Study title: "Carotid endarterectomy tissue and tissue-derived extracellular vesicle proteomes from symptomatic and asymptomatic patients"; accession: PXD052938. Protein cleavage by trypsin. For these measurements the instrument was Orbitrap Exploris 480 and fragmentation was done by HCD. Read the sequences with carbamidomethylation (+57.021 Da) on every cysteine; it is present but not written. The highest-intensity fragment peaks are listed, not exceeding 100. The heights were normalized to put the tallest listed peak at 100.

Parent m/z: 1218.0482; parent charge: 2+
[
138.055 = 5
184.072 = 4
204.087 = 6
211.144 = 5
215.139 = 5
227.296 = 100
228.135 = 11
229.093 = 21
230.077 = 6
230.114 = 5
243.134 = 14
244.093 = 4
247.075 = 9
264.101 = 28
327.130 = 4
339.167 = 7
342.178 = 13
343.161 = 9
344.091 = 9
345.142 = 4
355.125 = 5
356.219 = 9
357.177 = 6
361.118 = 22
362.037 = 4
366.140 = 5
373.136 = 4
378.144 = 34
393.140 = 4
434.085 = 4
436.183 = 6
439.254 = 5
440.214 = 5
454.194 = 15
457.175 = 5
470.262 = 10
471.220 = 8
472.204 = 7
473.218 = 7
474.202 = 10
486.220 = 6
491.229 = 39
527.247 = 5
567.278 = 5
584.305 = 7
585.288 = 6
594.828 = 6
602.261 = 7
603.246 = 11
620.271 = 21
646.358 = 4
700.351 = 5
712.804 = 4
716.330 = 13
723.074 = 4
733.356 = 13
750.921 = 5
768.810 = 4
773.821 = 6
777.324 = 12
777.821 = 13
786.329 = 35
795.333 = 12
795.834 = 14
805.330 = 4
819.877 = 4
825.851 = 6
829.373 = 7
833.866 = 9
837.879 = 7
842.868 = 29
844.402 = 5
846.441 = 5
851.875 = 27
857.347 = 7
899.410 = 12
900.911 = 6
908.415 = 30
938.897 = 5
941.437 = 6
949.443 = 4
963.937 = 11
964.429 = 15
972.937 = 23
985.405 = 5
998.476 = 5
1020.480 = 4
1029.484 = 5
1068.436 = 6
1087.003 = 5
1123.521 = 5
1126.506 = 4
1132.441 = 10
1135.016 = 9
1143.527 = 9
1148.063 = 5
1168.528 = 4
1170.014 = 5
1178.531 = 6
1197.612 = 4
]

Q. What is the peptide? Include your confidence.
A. EENLSM[+15.9949]HQM[+15.9949]LDQTLLELNNM
Est. probability: 99%
Other candidates: none

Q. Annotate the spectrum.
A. 491.229 y4, 786.329 b13-H2O(2+), 378.144 y3, 908.415 b15(2+), 842.868 b14-H2O(2+), 264.101 y2, 851.875 b14(2+), 972.937 b16(2+), 361.118 y3-NH3, 620.271 y5, 229.093 int NN, 964.429 b16-NH3(2+), 243.134 int LE, 795.834 b13(2+) iso1, 733.356 y6, 342.178 int LNN, 716.330 y6-NH3, 899.410 b15-H2O(2+), 795.333 b13(2+), 603.246 y5-NH3, 963.937 b16-H2O(2+), 228.135 int NL, 470.262 int LELN, 474.202 y4-NH3, 1132.441 b9, 1143.527 b19(2+), 1135.016 b19-NH3(2+), 356.219 int LLE, 247.075 y2-NH3, 471.220 int ELNN, 339.167 int ENL-H2O, 473.218 y4-H2O, 857.347 b7, 602.261 y5-H2O, 357.177 int ENL, 486.220 b4, 1068.436 b9-CH4SO, 985.405 b8, 1029.484 b17(2+), 215.139 int TL, 355.125 b3-H2O, 846.441 y7, 230.114 int QT, 1020.480 b17-H2O(2+), 244.093 int EN, 373.136 b3, 345.142 a3

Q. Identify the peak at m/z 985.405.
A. The identity of the m/z 985.405 peak is b8: the first 8 residues (EENLSMHQ), charge 1+.

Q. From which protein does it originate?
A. Isoform 2 of Tropomyosin alpha-1 chain (TPM1, P09493-2), residues 209 to 228 (other genes whose proteins hold it: 1).

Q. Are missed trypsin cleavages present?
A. Zero.